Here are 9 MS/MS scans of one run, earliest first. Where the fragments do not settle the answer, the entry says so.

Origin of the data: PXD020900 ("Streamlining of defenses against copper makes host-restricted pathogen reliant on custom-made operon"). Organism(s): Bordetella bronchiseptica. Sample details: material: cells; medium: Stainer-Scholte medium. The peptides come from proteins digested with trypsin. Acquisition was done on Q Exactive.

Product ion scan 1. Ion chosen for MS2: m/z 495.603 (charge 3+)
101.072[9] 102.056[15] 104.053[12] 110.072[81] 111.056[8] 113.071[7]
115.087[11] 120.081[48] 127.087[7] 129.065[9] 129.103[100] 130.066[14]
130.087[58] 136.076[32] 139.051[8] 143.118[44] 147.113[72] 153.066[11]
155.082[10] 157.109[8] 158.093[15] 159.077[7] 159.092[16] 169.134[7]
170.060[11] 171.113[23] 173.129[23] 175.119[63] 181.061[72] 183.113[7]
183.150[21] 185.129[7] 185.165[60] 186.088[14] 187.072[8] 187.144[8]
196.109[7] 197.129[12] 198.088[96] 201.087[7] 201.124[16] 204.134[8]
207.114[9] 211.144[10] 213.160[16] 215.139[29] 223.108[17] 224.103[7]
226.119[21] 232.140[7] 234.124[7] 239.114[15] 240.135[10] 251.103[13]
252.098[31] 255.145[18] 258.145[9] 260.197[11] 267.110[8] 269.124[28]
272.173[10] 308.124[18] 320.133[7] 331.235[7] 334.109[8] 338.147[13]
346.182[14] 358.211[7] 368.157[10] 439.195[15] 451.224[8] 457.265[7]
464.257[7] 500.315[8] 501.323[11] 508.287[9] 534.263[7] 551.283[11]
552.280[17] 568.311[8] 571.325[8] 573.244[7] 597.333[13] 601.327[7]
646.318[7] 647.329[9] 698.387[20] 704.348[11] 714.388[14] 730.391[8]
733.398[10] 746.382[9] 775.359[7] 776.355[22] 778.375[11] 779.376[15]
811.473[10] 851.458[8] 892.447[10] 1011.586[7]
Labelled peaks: 175.119 (y1) | 698.387 (b8) | 158.093 (a2) | 239.114 (b3-H2O) | 186.088 (b2) | 714.388 (y14 2+) | 501.323 (y4) | 101.072 (Q immonium) | 157.109 (y1-H2O) | 730.391 (y6)
Shortlist:
1. GQAVGATLGNDVNLR 25%
2. something unlisted 75%

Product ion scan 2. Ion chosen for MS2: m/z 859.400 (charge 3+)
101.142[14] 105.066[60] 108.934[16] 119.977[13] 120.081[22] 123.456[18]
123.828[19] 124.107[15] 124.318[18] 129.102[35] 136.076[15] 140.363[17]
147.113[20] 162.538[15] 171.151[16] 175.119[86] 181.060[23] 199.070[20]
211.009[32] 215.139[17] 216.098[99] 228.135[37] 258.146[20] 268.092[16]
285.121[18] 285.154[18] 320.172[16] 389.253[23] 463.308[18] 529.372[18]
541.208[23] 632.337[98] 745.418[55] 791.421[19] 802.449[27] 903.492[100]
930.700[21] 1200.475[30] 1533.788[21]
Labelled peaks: none
Shortlist: not identified

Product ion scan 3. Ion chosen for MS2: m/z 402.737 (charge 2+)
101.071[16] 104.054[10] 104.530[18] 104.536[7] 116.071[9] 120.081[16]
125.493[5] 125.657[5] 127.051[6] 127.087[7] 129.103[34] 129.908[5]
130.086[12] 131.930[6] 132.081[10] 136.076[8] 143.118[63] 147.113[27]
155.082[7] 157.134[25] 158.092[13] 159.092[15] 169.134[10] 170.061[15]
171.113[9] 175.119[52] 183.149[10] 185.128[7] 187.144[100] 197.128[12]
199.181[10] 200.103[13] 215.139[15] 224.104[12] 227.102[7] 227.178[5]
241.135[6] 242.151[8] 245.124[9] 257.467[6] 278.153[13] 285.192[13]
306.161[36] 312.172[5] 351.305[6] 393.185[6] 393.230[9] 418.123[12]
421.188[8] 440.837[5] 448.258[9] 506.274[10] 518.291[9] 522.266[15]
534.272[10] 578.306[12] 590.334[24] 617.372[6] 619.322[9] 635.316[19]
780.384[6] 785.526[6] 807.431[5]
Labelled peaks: 187.144 (a2) | 129.103 (y1-H2O) | 147.113 (y1) | 590.334 (y6) | 215.139 (b2) | 200.103 (internal AAG) | 278.153 (y2) | 130.086 (y1-NH3) | 197.128 (b2-H2O) | 104.054 (M immonium) | 448.258 (y4) | 242.151 (internal AGL)
Shortlist:
1. TLAAGLMK 70%
2. something unlisted 30%

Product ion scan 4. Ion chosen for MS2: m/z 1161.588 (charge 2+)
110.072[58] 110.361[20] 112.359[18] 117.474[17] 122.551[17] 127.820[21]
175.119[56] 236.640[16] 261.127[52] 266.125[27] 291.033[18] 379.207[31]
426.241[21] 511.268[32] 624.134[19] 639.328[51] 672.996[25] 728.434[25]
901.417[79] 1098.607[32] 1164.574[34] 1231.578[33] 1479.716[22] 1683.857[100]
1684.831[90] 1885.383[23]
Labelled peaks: 1683.857 (y17) | 110.072 (H immonium) | 175.119 (y1) | 261.127 (b2) | 639.328 (b5) | 511.268 (b4) | 379.207 (internal IHQ) | 266.125 (internal HQ) | 728.434 (y6) | 1479.716 (b15)
Shortlist:
1. IM[Oxidation]IHQPSGGAQGQASDIQIQAR 90%
Mods: oxidation on M2
Protein match: ATP-dependent Clp protease proteolytic subunit (clpP, Q7WK83)
Residues: 141-162
Taxon: Bordetella bronchiseptica
Order taken from the database: I1-M2, I3-H4, P6-S15, I17-A21

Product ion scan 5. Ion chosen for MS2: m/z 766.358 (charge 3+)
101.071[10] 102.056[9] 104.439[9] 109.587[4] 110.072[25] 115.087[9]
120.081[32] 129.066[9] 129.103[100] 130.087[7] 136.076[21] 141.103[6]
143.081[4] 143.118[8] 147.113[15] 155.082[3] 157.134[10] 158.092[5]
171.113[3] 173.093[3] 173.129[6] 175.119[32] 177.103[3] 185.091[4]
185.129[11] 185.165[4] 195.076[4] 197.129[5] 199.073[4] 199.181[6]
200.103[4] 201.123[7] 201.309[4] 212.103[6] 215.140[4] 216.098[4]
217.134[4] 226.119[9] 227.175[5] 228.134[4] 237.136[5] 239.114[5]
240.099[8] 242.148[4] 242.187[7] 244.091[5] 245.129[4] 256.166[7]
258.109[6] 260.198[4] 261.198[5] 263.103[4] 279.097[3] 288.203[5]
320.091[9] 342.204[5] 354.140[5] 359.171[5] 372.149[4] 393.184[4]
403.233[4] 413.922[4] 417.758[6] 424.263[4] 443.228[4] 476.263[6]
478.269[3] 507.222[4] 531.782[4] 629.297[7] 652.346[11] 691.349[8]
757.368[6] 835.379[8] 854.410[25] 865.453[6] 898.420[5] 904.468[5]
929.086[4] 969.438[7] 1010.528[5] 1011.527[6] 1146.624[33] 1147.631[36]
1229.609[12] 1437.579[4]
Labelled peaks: 175.119 (y1) | 120.081 (F immonium) | 110.072 (H immonium) | 854.410 (y7) | 101.071 (Q immonium) | 102.056 (a1) | 240.099 (b2-H2O) | 629.297 (y5) | 969.438 (y8) | 258.109 (b2) | 757.368 (y6) | 158.092 (y1-NH3) | 354.140 (b3-H2O) | 372.149 (b3) | 507.222 (internal PFFD)
Shortlist:
1. EQNVVHTEPFFDPQTHTDR 90%
Mods: none
Protein match: Adenine deaminase (BB1254, Q7WMY6)
Residues: 87-105
Taxon: Bordetella bronchiseptica
Order taken from the database: E1-Q2, V4-F11, T15-D18

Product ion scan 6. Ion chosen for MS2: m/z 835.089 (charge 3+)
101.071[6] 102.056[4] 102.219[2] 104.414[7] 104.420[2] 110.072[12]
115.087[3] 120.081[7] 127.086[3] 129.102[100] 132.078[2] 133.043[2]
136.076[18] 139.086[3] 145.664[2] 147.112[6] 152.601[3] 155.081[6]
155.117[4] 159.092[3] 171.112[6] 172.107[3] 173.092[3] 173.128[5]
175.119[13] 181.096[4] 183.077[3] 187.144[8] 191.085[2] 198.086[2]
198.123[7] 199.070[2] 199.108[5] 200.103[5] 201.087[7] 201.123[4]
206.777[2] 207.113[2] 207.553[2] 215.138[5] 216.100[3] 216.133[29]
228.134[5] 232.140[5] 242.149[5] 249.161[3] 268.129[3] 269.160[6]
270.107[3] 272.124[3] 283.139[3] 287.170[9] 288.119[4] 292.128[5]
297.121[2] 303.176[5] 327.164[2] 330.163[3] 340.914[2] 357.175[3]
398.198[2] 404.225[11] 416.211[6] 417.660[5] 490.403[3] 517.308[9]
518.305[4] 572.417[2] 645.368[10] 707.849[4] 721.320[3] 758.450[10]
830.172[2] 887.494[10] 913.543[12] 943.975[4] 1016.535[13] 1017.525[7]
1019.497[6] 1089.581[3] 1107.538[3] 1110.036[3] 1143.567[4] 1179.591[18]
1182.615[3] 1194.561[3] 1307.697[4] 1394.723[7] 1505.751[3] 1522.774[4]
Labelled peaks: none
Shortlist: not identified

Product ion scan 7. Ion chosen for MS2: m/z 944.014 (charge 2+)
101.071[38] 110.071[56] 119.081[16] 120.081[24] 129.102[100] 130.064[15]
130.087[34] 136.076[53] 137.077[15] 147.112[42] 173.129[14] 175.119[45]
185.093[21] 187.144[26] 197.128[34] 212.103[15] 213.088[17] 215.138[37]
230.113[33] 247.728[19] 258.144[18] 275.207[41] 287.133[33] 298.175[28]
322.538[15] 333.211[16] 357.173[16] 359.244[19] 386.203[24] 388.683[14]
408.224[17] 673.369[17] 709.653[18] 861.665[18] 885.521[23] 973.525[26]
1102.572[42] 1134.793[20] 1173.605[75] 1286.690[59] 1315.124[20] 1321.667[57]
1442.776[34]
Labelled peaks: none
Shortlist: unknown

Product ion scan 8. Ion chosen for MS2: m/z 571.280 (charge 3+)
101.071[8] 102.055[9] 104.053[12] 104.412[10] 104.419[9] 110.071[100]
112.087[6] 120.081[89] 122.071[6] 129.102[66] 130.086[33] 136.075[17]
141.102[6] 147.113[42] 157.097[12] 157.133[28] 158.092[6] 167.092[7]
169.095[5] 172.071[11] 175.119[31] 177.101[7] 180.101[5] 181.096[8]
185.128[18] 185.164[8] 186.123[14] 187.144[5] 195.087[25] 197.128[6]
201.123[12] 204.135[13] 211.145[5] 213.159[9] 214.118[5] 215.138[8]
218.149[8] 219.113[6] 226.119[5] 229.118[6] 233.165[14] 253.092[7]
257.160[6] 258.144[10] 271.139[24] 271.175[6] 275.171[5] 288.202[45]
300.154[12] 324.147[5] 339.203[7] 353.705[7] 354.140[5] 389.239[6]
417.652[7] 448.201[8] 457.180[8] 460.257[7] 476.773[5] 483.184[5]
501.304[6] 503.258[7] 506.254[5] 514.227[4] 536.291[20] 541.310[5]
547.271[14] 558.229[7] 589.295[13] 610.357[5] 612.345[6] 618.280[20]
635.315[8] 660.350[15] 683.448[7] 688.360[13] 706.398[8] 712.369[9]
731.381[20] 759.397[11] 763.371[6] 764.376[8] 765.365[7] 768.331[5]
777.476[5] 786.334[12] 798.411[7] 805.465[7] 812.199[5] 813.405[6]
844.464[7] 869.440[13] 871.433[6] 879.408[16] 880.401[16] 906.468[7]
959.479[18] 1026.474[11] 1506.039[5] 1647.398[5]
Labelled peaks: 110.071 (H immonium) | 120.081 (F immonium) | 129.102 (y1-H2O) | 147.113 (y1) | 130.086 (y1-NH3) | 195.087 (b2) | 786.334 (b7) | 201.123 (y2-NH3) | 102.055 (E immonium) | 712.369 (y6) | 218.149 (y2) | 457.180 (b4) | 558.229 (b5) | 167.092 (a2) | 813.405 (y7) | 324.147 (b3-H2O) | 354.140 (internal THD) | 768.331 (b7-H2O) | 483.184 (internal THDE)
Shortlist:
1. HGFDTLDLTHDELAK 98%
Mods: none
Protein match: L-threonine dehydratase (ilvA_3, A0ABR4RI56)
Residues: 391-405
Taxon: Bordetella bronchiseptica
Order taken from the database: H1-G2, F3-D4, L6-D7, H10-L13
Likely interfering peptide: IREHIGVFAVEGDLR (3+), giving 175.119 (y1) | 288.202 (y2) | 536.291 (b4) | 589.295 (y5) | 688.360 (y6) | 706.398 (b6) | 759.397 (y7) | 805.465 (b7) | 906.468 (y8)

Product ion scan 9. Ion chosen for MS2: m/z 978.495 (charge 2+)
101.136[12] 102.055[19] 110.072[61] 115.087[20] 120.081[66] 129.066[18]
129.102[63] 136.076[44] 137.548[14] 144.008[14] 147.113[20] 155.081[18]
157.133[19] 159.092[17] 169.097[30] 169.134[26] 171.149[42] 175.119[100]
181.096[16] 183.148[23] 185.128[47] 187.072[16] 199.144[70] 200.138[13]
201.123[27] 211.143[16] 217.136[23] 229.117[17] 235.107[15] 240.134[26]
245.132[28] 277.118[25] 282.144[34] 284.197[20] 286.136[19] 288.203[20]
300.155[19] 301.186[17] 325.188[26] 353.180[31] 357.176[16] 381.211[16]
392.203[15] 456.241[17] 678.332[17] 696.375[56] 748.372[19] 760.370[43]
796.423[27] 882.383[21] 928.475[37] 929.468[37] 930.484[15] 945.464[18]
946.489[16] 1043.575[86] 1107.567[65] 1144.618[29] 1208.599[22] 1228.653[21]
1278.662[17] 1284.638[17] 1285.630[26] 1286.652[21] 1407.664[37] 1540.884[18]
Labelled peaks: 175.119 (y1) | 1043.575 (y9-CH4SO) | 120.081 (F immonium) | 1107.567 (y9) | 110.072 (H immonium) | 696.375 (y6-CH4SO) | 760.370 (y6) | 928.475 (b8-H2O) | 1144.618 (y10-CH4SO) | 245.132 (b2) | 217.136 (a2) | 1208.599 (y10) | 748.372 (b6) | 102.055 (E immonium) | 946.489 (b8) | 357.176 (internal ENL) | 392.203 (b3)
Shortlist:
1. IMFENLTPLHPNQVM[Oxidation]R 90%
Mods: oxidation on M15
Protein match: Transcription termination factor Rho (rho, A0ABR4RBF0)
Residues: 131-146
Taxon: Bordetella bronchiseptica
Order taken from the database: I1-M2, E4-L6, L9-H10, P11-M15